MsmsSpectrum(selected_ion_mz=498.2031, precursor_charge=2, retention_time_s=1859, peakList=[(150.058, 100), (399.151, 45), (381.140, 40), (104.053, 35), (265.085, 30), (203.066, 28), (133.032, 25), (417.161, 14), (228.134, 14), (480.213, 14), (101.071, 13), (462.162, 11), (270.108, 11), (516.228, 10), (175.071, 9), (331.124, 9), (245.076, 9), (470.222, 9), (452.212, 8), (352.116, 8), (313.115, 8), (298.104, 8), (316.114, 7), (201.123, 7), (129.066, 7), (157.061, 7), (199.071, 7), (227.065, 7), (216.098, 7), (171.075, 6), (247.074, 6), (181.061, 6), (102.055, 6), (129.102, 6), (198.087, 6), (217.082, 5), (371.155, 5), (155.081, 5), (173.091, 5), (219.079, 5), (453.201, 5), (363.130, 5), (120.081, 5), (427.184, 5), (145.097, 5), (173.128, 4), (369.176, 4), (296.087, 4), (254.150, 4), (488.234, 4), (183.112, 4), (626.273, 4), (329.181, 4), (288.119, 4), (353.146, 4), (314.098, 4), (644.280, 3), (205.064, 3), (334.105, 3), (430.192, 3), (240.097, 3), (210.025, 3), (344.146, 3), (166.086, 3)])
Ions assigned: 150.058 -> y1+ | 265.085 -> y2+ | 352.116 -> y3+ | 245.076 -> b2+ | 316.114 -> b3+ | 417.161 -> b4+ | 516.228 -> b5+ | 247.074 -> y2-H2O+ | 334.105 -> y3-H2O+ | 462.162 -> y4-H2O+ | 227.065 -> b2-H2O+ | 298.104 -> b3-H2O+ | 399.151 -> b4-H2O+ | 626.273 -> b6-H2O+ | 102.055 -> a1+ | 217.082 -> a2+ | 288.119 -> a3+ | 488.234 -> a5+ | 145.097 -> internal-AT-CO | 155.081 -> internal-AT-H2O | 173.091 -> internal-AT | 173.128 -> internal-TV-CO | 175.071 -> internal-SD-CO | 183.112 -> internal-TV-H2O | 198.087 -> internal-QS-H2O | 201.123 -> internal-TV | 203.066 -> internal-SD | 216.098 -> internal-QS | 228.134 -> internal-VQ | 313.115 -> internal-QSD-H2O | 329.181 -> internal-TVQ | 331.124 -> internal-QSD | 430.192 -> internal-VQSD | 101.071 -> immonium Q | 104.053 -> immonium M
Sequence: EDATVQSDM [near certain]
Chemical formula: C38H62N10O19S; Mass error: +0.3 ppm; Intensity explained: 68%; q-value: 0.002; Stretches of unproven order: E1-D2

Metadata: The sample is from Homo sapiens. Conditions of this sample: material: prefrontal cortex, sarkosyl-insoluble filament extract; clinical group: FTLD-TDP type C; extract: sarkosyl-insoluble, chymotrypsin digest; fraction: 5. Digestion: chymotrypsin. Data were collected with HCD fragmentation on Q Exactive Plus.